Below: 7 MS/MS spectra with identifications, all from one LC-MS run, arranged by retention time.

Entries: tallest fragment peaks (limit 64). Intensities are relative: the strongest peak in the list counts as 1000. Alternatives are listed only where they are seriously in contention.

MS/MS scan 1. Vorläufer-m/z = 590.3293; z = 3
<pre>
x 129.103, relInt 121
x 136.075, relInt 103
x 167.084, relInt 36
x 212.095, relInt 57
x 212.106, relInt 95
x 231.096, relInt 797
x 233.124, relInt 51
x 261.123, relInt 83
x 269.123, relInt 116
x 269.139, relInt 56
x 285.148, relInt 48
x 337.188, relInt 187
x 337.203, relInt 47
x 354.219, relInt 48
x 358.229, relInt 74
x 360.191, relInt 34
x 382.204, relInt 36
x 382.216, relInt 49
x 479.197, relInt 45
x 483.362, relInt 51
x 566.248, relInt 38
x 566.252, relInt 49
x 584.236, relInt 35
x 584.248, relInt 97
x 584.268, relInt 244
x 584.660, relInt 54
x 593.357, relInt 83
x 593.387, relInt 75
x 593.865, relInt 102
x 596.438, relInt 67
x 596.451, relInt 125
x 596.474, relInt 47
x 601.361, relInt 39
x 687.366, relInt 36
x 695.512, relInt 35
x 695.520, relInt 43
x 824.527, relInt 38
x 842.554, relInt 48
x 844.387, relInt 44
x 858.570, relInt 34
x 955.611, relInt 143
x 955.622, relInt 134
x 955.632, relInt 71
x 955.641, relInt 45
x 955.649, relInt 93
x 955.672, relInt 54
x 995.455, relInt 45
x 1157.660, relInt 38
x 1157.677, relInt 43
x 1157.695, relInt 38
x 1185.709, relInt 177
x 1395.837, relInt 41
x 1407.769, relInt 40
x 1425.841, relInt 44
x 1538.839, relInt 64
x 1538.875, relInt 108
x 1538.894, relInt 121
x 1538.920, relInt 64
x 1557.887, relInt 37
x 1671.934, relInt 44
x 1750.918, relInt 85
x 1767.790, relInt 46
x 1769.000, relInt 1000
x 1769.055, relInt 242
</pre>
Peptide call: PNGLSDPYVKLKLIPD
Posterior probability: 90%
Runners-up: none
PTMs: none; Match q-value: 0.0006
Annotated peaks:
<pre>
x 129.103, relInt 121, label none
x 136.075, relInt 103, label imm(Y)
x 167.084, relInt 36, label none
x 212.095, relInt 57, label none
x 212.106, relInt 95, label b2
x 231.096, relInt 797, label y2
x 233.124, relInt 51, label none
x 261.123, relInt 83, label none
x 269.123, relInt 116, label b3
x 269.139, relInt 56, label none
x 285.148, relInt 48, label none
x 337.188, relInt 187, label none
x 337.203, relInt 47, label none
x 354.219, relInt 48, label none
x 358.229, relInt 74, label none
x 360.191, relInt 34, label PYV internal
x 382.204, relInt 36, label b4
x 382.216, relInt 49, label none
x 479.197, relInt 45, label none
x 483.362, relInt 51, label KLKL internal
x 566.248, relInt 38, label none
x 566.252, relInt 49, label b6-H2O
x 584.236, relInt 35, label none
x 584.248, relInt 97, label none
x 584.268, relInt 244, label b6
x 584.660, relInt 54, label p-NH3 3+
x 593.357, relInt 83, label y10 2+
x 593.387, relInt 75, label none
x 593.865, relInt 102, label none
x 596.438, relInt 67, label none
x 596.451, relInt 125, label none
x 596.474, relInt 47, label none
x 601.361, relInt 39, label none
x 687.366, relInt 36, label none
x 695.512, relInt 35, label none
x 695.520, relInt 43, label none
x 824.527, relInt 38, label none
x 842.554, relInt 48, label none
x 844.387, relInt 44, label b8
x 858.570, relInt 34, label none
x 955.611, relInt 143, label none
x 955.622, relInt 134, label none
x 955.632, relInt 71, label none
x 955.641, relInt 45, label none
x 955.649, relInt 93, label none
x 955.672, relInt 54, label none
x 995.455, relInt 45, label none
x 1157.660, relInt 38, label none
x 1157.677, relInt 43, label none
x 1157.695, relInt 38, label none
x 1185.709, relInt 177, label y10
x 1395.837, relInt 41, label none
x 1407.769, relInt 40, label none
x 1425.841, relInt 44, label none
x 1538.839, relInt 64, label none
x 1538.875, relInt 108, label none
x 1538.894, relInt 121, label b14
x 1538.920, relInt 64, label none
x 1557.887, relInt 37, label y14
x 1671.934, relInt 44, label y15
x 1750.918, relInt 85, label none
x 1767.790, relInt 46, label none
x 1769.000, relInt 1000, label none
x 1769.055, relInt 242, label none
</pre>

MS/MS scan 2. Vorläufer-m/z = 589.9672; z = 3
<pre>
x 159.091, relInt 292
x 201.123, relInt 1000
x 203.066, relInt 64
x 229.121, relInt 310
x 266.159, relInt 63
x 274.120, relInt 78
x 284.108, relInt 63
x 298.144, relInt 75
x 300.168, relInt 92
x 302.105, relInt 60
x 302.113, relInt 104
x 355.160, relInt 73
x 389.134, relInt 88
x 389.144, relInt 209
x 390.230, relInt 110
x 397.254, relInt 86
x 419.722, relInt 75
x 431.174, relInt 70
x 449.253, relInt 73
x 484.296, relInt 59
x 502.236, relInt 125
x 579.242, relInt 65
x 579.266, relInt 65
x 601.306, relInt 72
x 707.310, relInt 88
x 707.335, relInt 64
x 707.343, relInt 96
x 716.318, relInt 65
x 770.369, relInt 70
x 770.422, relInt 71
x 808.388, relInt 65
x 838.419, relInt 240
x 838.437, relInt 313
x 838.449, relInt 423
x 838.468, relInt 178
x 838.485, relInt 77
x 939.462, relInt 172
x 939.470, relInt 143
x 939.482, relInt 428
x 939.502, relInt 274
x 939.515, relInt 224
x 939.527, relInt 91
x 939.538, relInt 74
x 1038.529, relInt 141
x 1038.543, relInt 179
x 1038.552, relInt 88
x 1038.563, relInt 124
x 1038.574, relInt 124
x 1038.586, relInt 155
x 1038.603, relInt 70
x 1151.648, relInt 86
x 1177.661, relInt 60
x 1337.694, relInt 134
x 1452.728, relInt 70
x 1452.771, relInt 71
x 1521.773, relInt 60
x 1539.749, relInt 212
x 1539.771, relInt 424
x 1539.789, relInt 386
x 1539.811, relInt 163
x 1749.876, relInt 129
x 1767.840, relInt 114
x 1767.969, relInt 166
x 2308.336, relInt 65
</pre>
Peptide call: DLSDWLVTPQESHKL
Posterior probability: 99%
Runners-up: none
PTMs: none; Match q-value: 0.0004; Protein match: Nuclear receptor coactivator 4 (NCOA4, Q13772)
Annotated peaks:
<pre>
x 159.091, relInt 292, label imm(W)
x 201.123, relInt 1000, label a2
x 203.066, relInt 64, label none
x 229.121, relInt 310, label b2
x 266.159, relInt 63, label none
x 274.120, relInt 78, label none
x 284.108, relInt 63, label none
x 298.144, relInt 75, label b3-H2O
x 300.168, relInt 92, label none
x 302.105, relInt 60, label none
x 302.113, relInt 104, label none
x 355.160, relInt 73, label PQE internal
x 389.134, relInt 88, label none
x 389.144, relInt 209, label SDW internal
x 390.230, relInt 110, label none
x 397.254, relInt 86, label y3
x 419.722, relInt 75, label y7 2+
x 431.174, relInt 70, label b4
x 449.253, relInt 73, label none
x 484.296, relInt 59, label y4
x 502.236, relInt 125, label none
x 579.242, relInt 65, label none
x 579.266, relInt 65, label none
x 601.306, relInt 72, label none
x 707.310, relInt 88, label none
x 707.335, relInt 64, label none
x 707.343, relInt 96, label PQESHK internal
x 716.318, relInt 65, label none
x 770.369, relInt 70, label none
x 770.422, relInt 71, label none
x 808.388, relInt 65, label none
x 838.419, relInt 240, label none
x 838.437, relInt 313, label y7
x 838.449, relInt 423, label none
x 838.468, relInt 178, label none
x 838.485, relInt 77, label none
x 939.462, relInt 172, label none
x 939.470, relInt 143, label none
x 939.482, relInt 428, label y8
x 939.502, relInt 274, label none
x 939.515, relInt 224, label none
x 939.527, relInt 91, label none
x 939.538, relInt 74, label none
x 1038.529, relInt 141, label none
x 1038.543, relInt 179, label none
x 1038.552, relInt 88, label none
x 1038.563, relInt 124, label y9
x 1038.574, relInt 124, label none
x 1038.586, relInt 155, label none
x 1038.603, relInt 70, label none
x 1151.648, relInt 86, label y10
x 1177.661, relInt 60, label none
x 1337.694, relInt 134, label none
x 1452.728, relInt 70, label y12
x 1452.771, relInt 71, label none
x 1521.773, relInt 60, label y13-H2O
x 1539.749, relInt 212, label none
x 1539.771, relInt 424, label none
x 1539.789, relInt 386, label y13
x 1539.811, relInt 163, label none
x 1749.876, relInt 129, label none
x 1767.840, relInt 114, label none
x 1767.969, relInt 166, label none
x 2308.336, relInt 65, label none
</pre>

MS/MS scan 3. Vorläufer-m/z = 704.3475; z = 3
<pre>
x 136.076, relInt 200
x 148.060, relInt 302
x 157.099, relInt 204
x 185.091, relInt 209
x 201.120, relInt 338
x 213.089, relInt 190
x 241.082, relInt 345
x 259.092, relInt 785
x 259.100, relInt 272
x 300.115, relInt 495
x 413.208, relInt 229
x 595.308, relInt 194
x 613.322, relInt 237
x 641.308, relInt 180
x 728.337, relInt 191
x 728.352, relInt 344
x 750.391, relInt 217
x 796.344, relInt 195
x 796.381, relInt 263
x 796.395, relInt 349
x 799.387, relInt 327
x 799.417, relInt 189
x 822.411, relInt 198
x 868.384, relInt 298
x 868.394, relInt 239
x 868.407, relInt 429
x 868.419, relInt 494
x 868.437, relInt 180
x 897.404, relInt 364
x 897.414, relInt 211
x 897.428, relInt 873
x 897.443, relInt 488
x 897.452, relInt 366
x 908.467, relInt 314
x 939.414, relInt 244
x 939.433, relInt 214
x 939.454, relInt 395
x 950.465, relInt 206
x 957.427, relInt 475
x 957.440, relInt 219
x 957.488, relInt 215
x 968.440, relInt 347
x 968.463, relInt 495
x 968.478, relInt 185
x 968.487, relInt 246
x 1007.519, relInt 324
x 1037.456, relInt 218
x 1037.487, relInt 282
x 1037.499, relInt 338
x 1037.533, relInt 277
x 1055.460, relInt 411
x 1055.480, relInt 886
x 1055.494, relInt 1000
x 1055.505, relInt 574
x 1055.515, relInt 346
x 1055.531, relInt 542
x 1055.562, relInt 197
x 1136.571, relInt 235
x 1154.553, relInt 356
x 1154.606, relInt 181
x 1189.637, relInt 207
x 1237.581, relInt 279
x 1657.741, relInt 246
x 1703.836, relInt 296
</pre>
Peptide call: SPSDLLDASAVSATSRYIEE
Posterior probability: 99%
Runners-up: none
PTMs: none; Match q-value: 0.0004; Protein match: Syntaxin-10 (STX10, O60499)
Annotated peaks:
<pre>
x 136.076, relInt 200, label imm(Y)
x 148.060, relInt 302, label y1
x 157.099, relInt 204, label a2
x 185.091, relInt 209, label b2
x 201.120, relInt 338, label none
x 213.089, relInt 190, label none
x 241.082, relInt 345, label none
x 259.092, relInt 785, label y2-H2O
x 259.100, relInt 272, label none
x 300.115, relInt 495, label none
x 413.208, relInt 229, label none
x 595.308, relInt 194, label b6-H2O
x 613.322, relInt 237, label b6
x 641.308, relInt 180, label PSDLLD internal
x 728.337, relInt 191, label none
x 728.352, relInt 344, label b7
x 750.391, relInt 217, label none
x 796.344, relInt 195, label none
x 796.381, relInt 263, label y6
x 796.395, relInt 349, label none
x 799.387, relInt 327, label b8
x 799.417, relInt 189, label none
x 822.411, relInt 198, label none
x 868.384, relInt 298, label none
x 868.394, relInt 239, label none
x 868.407, relInt 429, label b9-H2O
x 868.419, relInt 494, label none
x 868.437, relInt 180, label none
x 897.404, relInt 364, label none
x 897.414, relInt 211, label none
x 897.428, relInt 873, label y7
x 897.443, relInt 488, label none
x 897.452, relInt 366, label none
x 908.467, relInt 314, label none
x 939.414, relInt 244, label none
x 939.433, relInt 214, label b10-H2O
x 939.454, relInt 395, label none
x 950.465, relInt 206, label y8-H2O
x 957.427, relInt 475, label none
x 957.440, relInt 219, label b10
x 957.488, relInt 215, label none
x 968.440, relInt 347, label none
x 968.463, relInt 495, label y8
x 968.478, relInt 185, label none
x 968.487, relInt 246, label none
x 1007.519, relInt 324, label none
x 1037.456, relInt 218, label none
x 1037.487, relInt 282, label y9-H2O
x 1037.499, relInt 338, label none
x 1037.533, relInt 277, label none
x 1055.460, relInt 411, label none
x 1055.480, relInt 886, label none
x 1055.494, relInt 1000, label none
x 1055.505, relInt 574, label y9
x 1055.515, relInt 346, label none
x 1055.531, relInt 542, label none
x 1055.562, relInt 197, label none
x 1136.571, relInt 235, label y10-H2O
x 1154.553, relInt 356, label y10
x 1154.606, relInt 181, label none
x 1189.637, relInt 207, label none
x 1237.581, relInt 279, label none
x 1657.741, relInt 246, label none
x 1703.836, relInt 296, label b17-H2O
</pre>

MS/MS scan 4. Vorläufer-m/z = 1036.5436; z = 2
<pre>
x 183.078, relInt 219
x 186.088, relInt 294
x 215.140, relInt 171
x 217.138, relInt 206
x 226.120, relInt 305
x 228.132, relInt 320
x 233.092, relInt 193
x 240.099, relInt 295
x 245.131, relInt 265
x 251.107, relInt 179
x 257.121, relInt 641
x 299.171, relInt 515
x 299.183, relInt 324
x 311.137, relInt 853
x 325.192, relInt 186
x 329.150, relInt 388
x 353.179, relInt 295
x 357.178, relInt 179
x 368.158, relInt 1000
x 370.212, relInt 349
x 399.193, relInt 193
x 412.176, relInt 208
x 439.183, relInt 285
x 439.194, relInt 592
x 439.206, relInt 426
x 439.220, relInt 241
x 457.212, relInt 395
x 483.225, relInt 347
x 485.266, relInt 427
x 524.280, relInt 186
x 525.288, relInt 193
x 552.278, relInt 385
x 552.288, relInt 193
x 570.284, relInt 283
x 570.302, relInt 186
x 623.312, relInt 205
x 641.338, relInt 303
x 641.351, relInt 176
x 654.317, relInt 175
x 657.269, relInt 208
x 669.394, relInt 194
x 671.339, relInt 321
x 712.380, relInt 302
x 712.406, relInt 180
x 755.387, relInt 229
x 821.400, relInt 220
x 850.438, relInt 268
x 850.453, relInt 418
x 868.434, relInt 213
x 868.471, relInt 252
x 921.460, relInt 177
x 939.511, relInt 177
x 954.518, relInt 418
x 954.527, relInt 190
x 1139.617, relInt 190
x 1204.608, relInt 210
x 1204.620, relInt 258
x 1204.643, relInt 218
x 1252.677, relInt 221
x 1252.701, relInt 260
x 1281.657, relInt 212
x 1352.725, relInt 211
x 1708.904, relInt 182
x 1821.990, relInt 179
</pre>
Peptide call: EAQGALANIAVDKANLEIMT
Posterior probability: 90%
Runners-up: none
PTMs: none; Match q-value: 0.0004; Protein match: HLA class II histocompatibility antigen, DR alpha chain (HLA-DRA, P01903)
Annotated peaks:
<pre>
x 183.078, relInt 219, label b2-H2O
x 186.088, relInt 294, label none
x 215.140, relInt 171, label none
x 217.138, relInt 206, label none
x 226.120, relInt 305, label none
x 228.132, relInt 320, label none
x 233.092, relInt 193, label y2-H2O
x 240.099, relInt 295, label none
x 245.131, relInt 265, label none
x 251.107, relInt 179, label y2
x 257.121, relInt 641, label none
x 299.171, relInt 515, label none
x 299.183, relInt 324, label none
x 311.137, relInt 853, label b3-H2O
x 325.192, relInt 186, label none
x 329.150, relInt 388, label b3
x 353.179, relInt 295, label none
x 357.178, relInt 179, label NLE internal
x 368.158, relInt 1000, label b4-H2O
x 370.212, relInt 349, label QGAL internal
x 399.193, relInt 193, label none
x 412.176, relInt 208, label none
x 439.183, relInt 285, label none
x 439.194, relInt 592, label b5-H2O
x 439.206, relInt 426, label none
x 439.220, relInt 241, label none
x 457.212, relInt 395, label b5
x 483.225, relInt 347, label none
x 485.266, relInt 427, label none
x 524.280, relInt 186, label none
x 525.288, relInt 193, label none
x 552.278, relInt 385, label b6-H2O
x 552.288, relInt 193, label none
x 570.284, relInt 283, label b6
x 570.302, relInt 186, label none
x 623.312, relInt 205, label b7-H2O
x 641.338, relInt 303, label b7
x 641.351, relInt 176, label b13 2+
x 654.317, relInt 175, label none
x 657.269, relInt 208, label none
x 669.394, relInt 194, label none
x 671.339, relInt 321, label none
x 712.380, relInt 302, label none
x 712.406, relInt 180, label none
x 755.387, relInt 229, label b8
x 821.400, relInt 220, label none
x 850.438, relInt 268, label b9-H2O
x 850.453, relInt 418, label none
x 868.434, relInt 213, label none
x 868.471, relInt 252, label b9
x 921.460, relInt 177, label none
x 939.511, relInt 177, label b10
x 954.518, relInt 418, label none
x 954.527, relInt 190, label none
x 1139.617, relInt 190, label none
x 1204.608, relInt 210, label none
x 1204.620, relInt 258, label y11
x 1204.643, relInt 218, label none
x 1252.677, relInt 221, label none
x 1252.701, relInt 260, label none
x 1281.657, relInt 212, label b13
x 1352.725, relInt 211, label b14
x 1708.904, relInt 182, label b17
x 1821.990, relInt 179, label b18
</pre>

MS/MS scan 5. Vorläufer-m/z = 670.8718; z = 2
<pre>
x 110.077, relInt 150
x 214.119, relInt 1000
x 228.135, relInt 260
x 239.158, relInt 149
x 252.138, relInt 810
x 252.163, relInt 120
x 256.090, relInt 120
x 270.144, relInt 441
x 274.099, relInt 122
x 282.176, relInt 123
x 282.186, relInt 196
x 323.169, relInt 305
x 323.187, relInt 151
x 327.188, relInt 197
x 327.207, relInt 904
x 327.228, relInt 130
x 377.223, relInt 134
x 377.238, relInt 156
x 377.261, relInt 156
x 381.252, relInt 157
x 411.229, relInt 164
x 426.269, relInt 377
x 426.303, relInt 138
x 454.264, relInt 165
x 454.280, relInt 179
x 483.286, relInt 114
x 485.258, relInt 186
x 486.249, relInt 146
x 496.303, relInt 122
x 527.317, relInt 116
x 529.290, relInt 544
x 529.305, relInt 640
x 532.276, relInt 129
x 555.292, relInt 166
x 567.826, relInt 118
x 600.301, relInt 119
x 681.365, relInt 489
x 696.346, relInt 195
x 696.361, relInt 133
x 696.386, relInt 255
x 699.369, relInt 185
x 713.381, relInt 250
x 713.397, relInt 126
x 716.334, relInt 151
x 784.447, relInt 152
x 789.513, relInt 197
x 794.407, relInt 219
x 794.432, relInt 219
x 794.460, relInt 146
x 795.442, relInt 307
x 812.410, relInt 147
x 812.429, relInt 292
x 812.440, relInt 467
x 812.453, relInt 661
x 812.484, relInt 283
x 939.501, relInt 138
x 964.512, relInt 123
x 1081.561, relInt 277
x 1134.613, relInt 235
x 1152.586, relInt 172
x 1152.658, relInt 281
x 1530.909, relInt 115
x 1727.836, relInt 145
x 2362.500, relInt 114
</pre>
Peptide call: VNLVTDGLPATALG
Posterior probability: 90%
Runners-up: none
PTMs: none; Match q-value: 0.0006
Annotated peaks:
<pre>
x 110.077, relInt 150, label none
x 214.119, relInt 1000, label b2
x 228.135, relInt 260, label none
x 239.158, relInt 149, label none
x 252.138, relInt 810, label none
x 252.163, relInt 120, label none
x 256.090, relInt 120, label none
x 270.144, relInt 441, label PAT internal
x 274.099, relInt 122, label none
x 282.176, relInt 123, label none
x 282.186, relInt 196, label none
x 323.169, relInt 305, label none
x 323.187, relInt 151, label none
x 327.188, relInt 197, label none
x 327.207, relInt 904, label b3
x 327.228, relInt 130, label none
x 377.223, relInt 134, label none
x 377.238, relInt 156, label none
x 377.261, relInt 156, label none
x 381.252, relInt 157, label none
x 411.229, relInt 164, label none
x 426.269, relInt 377, label b4
x 426.303, relInt 138, label none
x 454.264, relInt 165, label PATAL internal
x 454.280, relInt 179, label none
x 483.286, relInt 114, label none
x 485.258, relInt 186, label none
x 486.249, relInt 146, label none
x 496.303, relInt 122, label none
x 527.317, relInt 116, label b5
x 529.290, relInt 544, label none
x 529.305, relInt 640, label y6
x 532.276, relInt 129, label none
x 555.292, relInt 166, label none
x 567.826, relInt 118, label none
x 600.301, relInt 119, label none
x 681.365, relInt 489, label b7-H2O
x 696.346, relInt 195, label none
x 696.361, relInt 133, label none
x 696.386, relInt 255, label none
x 699.369, relInt 185, label b7
x 713.381, relInt 250, label none
x 713.397, relInt 126, label none
x 716.334, relInt 151, label none
x 784.447, relInt 152, label none
x 789.513, relInt 197, label none
x 794.407, relInt 219, label none
x 794.432, relInt 219, label b8-H2O
x 794.460, relInt 146, label none
x 795.442, relInt 307, label none
x 812.410, relInt 147, label none
x 812.429, relInt 292, label none
x 812.440, relInt 467, label none
x 812.453, relInt 661, label b8
x 812.484, relInt 283, label none
x 939.501, relInt 138, label none
x 964.512, relInt 123, label none
x 1081.561, relInt 277, label none
x 1134.613, relInt 235, label b12-H2O
x 1152.586, relInt 172, label none
x 1152.658, relInt 281, label none
x 1530.909, relInt 115, label none
x 1727.836, relInt 145, label none
x 2362.500, relInt 114, label none
</pre>

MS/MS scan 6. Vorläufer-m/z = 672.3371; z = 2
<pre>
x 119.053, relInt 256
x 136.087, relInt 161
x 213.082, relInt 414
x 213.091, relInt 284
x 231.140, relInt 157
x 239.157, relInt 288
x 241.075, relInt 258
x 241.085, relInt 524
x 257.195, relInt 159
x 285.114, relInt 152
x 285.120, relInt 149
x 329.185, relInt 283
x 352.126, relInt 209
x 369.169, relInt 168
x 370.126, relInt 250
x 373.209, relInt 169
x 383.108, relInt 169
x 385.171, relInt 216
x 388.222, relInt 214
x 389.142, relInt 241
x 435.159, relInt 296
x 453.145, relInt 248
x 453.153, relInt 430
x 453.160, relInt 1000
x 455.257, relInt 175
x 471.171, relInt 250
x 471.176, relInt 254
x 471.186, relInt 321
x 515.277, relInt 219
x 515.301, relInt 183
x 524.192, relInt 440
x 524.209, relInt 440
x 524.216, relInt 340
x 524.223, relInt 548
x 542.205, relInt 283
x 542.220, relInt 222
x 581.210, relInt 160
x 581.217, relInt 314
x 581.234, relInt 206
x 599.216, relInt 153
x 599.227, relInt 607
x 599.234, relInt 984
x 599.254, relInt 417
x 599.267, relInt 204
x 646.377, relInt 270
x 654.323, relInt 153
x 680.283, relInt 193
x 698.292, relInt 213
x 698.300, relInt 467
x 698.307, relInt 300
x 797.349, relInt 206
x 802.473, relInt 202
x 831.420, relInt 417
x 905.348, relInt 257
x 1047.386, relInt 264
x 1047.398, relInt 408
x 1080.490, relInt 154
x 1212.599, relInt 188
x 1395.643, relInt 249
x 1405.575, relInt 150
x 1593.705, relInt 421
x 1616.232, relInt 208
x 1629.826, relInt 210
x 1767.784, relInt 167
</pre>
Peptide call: (-17.03)-QEETAGVVSTNLI
Posterior probability: 99%
Runners-up: none
PTMs: cyclisation to pyroglutamate on the N-terminus; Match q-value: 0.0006; Protein match: HLA class II histocompatibility antigen, DP beta 1 chain (HLA-DPB1, P04440)
Annotated peaks:
<pre>
x 119.053, relInt 256, label none
x 136.087, relInt 161, label none
x 213.082, relInt 414, label none
x 213.091, relInt 284, label a2
x 231.140, relInt 157, label none
x 239.157, relInt 288, label none
x 241.075, relInt 258, label none
x 241.085, relInt 524, label b2
x 257.195, relInt 159, label none
x 285.114, relInt 152, label none
x 285.120, relInt 149, label none
x 329.185, relInt 283, label TNL internal
x 352.126, relInt 209, label none
x 369.169, relInt 168, label none
x 370.126, relInt 250, label b3
x 373.209, relInt 169, label none
x 383.108, relInt 169, label none
x 385.171, relInt 216, label none
x 388.222, relInt 214, label none
x 389.142, relInt 241, label none
x 435.159, relInt 296, label none
x 453.145, relInt 248, label none
x 453.153, relInt 430, label none
x 453.160, relInt 1000, label b4-H2O
x 455.257, relInt 175, label none
x 471.171, relInt 250, label b4
x 471.176, relInt 254, label none
x 471.186, relInt 321, label none
x 515.277, relInt 219, label none
x 515.301, relInt 183, label none
x 524.192, relInt 440, label b5-H2O
x 524.209, relInt 440, label none
x 524.216, relInt 340, label none
x 524.223, relInt 548, label none
x 542.205, relInt 283, label b5
x 542.220, relInt 222, label none
x 581.210, relInt 160, label none
x 581.217, relInt 314, label b6-H2O
x 581.234, relInt 206, label none
x 599.216, relInt 153, label none
x 599.227, relInt 607, label none
x 599.234, relInt 984, label b6
x 599.254, relInt 417, label none
x 599.267, relInt 204, label none
x 646.377, relInt 270, label y6
x 654.323, relInt 153, label none
x 680.283, relInt 193, label b7-H2O
x 698.292, relInt 213, label none
x 698.300, relInt 467, label b7
x 698.307, relInt 300, label none
x 797.349, relInt 206, label none
x 802.473, relInt 202, label y8
x 831.420, relInt 417, label none
x 905.348, relInt 257, label none
x 1047.386, relInt 264, label none
x 1047.398, relInt 408, label none
x 1080.490, relInt 154, label none
x 1212.599, relInt 188, label none
x 1395.643, relInt 249, label none
x 1405.575, relInt 150, label none
x 1593.705, relInt 421, label none
x 1616.232, relInt 208, label none
x 1629.826, relInt 210, label none
x 1767.784, relInt 167, label none
</pre>

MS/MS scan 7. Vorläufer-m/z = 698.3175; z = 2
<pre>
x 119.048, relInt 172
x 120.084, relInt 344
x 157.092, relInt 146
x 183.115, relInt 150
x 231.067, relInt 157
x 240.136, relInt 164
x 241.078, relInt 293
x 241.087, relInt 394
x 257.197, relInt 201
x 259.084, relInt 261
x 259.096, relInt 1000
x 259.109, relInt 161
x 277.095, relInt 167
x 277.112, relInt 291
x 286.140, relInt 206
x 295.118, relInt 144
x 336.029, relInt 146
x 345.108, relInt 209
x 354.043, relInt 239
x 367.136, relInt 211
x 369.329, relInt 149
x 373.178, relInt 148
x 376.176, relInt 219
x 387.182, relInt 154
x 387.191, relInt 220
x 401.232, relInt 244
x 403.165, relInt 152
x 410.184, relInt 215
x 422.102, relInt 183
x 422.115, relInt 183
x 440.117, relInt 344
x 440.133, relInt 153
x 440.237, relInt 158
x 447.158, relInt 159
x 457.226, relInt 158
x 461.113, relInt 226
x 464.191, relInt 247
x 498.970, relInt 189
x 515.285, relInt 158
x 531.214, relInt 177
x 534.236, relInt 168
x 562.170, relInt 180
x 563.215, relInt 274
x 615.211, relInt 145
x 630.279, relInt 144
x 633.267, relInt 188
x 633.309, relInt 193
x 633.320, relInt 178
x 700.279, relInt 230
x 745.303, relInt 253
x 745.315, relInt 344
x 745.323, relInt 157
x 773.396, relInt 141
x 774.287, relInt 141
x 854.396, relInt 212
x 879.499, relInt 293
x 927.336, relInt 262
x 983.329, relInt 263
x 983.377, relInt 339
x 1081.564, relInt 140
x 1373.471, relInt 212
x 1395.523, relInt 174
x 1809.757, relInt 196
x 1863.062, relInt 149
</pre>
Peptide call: DDNFASIVTGVEE
Posterior probability: 90%
Runners-up: none
PTMs: none; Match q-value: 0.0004
Annotated peaks:
<pre>
x 119.048, relInt 172, label none
x 120.084, relInt 344, label imm(F)
x 157.092, relInt 146, label none
x 183.115, relInt 150, label none
x 231.067, relInt 157, label b2
x 240.136, relInt 164, label none
x 241.078, relInt 293, label none
x 241.087, relInt 394, label none
x 257.197, relInt 201, label none
x 259.084, relInt 261, label none
x 259.096, relInt 1000, label y2-H2O
x 259.109, relInt 161, label none
x 277.095, relInt 167, label none
x 277.112, relInt 291, label none
x 286.140, relInt 206, label none
x 295.118, relInt 144, label none
x 336.029, relInt 146, label none
x 345.108, relInt 209, label b3
x 354.043, relInt 239, label none
x 367.136, relInt 211, label none
x 369.329, relInt 149, label none
x 373.178, relInt 148, label none
x 376.176, relInt 219, label y3
x 387.182, relInt 154, label none
x 387.191, relInt 220, label none
x 401.232, relInt 244, label none
x 403.165, relInt 152, label none
x 410.184, relInt 215, label none
x 422.102, relInt 183, label none
x 422.115, relInt 183, label none
x 440.117, relInt 344, label none
x 440.133, relInt 153, label none
x 440.237, relInt 158, label none
x 447.158, relInt 159, label none
x 457.226, relInt 158, label none
x 461.113, relInt 226, label none
x 464.191, relInt 247, label none
x 498.970, relInt 189, label none
x 515.285, relInt 158, label none
x 531.214, relInt 177, label none
x 534.236, relInt 168, label none
x 562.170, relInt 180, label none
x 563.215, relInt 274, label b5
x 615.211, relInt 145, label none
x 630.279, relInt 144, label none
x 633.267, relInt 188, label none
x 633.309, relInt 193, label y6
x 633.320, relInt 178, label none
x 700.279, relInt 230, label none
x 745.303, relInt 253, label none
x 745.315, relInt 344, label b7-H2O
x 745.323, relInt 157, label none
x 773.396, relInt 141, label none
x 774.287, relInt 141, label none
x 854.396, relInt 212, label none
x 879.499, relInt 293, label none
x 927.336, relInt 262, label none
x 983.329, relInt 263, label none
x 983.377, relInt 339, label none
x 1081.564, relInt 140, label none
x 1373.471, relInt 212, label none
x 1395.523, relInt 174, label none
x 1809.757, relInt 196, label none
x 1863.062, relInt 149, label none
</pre>

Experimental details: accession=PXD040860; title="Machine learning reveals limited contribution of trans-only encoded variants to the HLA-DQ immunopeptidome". The biological material was derived from Homo sapiens. Sample conditions: run type: fraction series; strain: IHW09090; material: HLA-homozygous B lymphoblastoid cells; medium: RPMI with 15% fetal bovine serum and sodium pyruvate; extract: HLA-DQ-bound peptides (SPVL3 antibody affinity eluate); fraction: RP-HPLC fraction 23. The analysis was done without digesting the sample with a protease. Which instrument? TripleTOF 5600.